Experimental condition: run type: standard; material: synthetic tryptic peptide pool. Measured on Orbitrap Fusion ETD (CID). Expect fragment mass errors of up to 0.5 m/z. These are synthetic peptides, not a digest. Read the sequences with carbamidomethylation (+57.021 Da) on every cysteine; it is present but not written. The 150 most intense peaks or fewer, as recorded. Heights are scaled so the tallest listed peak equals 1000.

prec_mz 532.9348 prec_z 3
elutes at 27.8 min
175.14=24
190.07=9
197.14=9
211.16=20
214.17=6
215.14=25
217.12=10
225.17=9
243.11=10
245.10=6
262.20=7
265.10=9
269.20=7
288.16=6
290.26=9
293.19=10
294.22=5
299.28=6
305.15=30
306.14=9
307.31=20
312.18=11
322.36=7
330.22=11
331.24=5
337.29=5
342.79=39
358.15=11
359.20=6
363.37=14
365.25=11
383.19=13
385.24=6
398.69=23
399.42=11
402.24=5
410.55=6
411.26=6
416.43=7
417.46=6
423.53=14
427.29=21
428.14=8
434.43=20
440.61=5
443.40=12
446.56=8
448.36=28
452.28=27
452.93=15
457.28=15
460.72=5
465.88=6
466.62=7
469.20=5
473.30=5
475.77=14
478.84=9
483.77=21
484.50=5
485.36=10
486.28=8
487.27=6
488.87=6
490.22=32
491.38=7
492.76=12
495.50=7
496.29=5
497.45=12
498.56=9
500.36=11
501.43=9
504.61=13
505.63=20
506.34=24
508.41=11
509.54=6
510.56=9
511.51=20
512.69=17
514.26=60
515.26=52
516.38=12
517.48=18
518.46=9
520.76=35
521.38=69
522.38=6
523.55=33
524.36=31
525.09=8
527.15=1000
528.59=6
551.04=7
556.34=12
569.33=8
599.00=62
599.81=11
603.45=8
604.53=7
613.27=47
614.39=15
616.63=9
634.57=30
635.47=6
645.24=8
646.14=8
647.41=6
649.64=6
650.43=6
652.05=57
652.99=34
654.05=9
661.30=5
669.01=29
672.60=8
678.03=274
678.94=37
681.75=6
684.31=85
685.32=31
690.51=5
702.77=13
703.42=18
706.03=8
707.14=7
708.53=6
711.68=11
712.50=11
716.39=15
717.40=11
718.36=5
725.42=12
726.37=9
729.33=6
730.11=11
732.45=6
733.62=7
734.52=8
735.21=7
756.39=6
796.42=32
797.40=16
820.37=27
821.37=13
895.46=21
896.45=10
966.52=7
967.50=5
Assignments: 175.14 y1, 215.14 a2, 307.31 y5^2, 342.79 y6^2, 427.29 y3, 521.38 b10^2, 527.15 p-H2O^3, 599.00 y10^2, 613.27 y5, 614.39 y5 M+1, 634.57 y11^2, 678.03 y12^2, 684.31 y6, 685.32 y6 M+1, 796.42 b7-H2O, 797.40 b7-H2O M+1, 895.46 b8-H2O, 896.45 b8-H2O M+1
Best match: ELSAWRAVAGEHDR
Conf.: 99%
Matched intensity: 53%
Bonds covered: 8 of 13
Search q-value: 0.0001
Order taken from the database: E1-L2, W5-V8, H12-D13